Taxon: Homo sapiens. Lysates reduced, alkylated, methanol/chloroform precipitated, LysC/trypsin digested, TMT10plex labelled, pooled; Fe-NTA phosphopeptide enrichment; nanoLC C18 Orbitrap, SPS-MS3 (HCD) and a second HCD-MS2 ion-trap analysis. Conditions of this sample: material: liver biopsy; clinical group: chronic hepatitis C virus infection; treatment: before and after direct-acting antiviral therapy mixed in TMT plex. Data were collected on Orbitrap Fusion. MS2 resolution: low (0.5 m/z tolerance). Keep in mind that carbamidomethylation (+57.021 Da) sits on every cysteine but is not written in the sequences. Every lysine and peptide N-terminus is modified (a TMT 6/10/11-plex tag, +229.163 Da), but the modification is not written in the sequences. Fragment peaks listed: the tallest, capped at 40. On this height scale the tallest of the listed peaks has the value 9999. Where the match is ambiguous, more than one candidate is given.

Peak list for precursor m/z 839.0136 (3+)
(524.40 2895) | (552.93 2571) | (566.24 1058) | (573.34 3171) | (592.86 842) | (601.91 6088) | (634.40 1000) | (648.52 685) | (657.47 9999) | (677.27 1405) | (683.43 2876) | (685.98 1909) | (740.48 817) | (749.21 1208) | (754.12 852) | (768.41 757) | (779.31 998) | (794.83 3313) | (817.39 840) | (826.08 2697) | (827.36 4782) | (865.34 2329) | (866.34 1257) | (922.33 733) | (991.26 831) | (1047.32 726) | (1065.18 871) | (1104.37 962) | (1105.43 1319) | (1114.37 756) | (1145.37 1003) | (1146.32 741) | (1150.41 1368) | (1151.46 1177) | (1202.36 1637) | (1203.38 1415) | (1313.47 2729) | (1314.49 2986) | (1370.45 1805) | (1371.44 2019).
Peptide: no reliable match
Observed mass: 2514.019 Da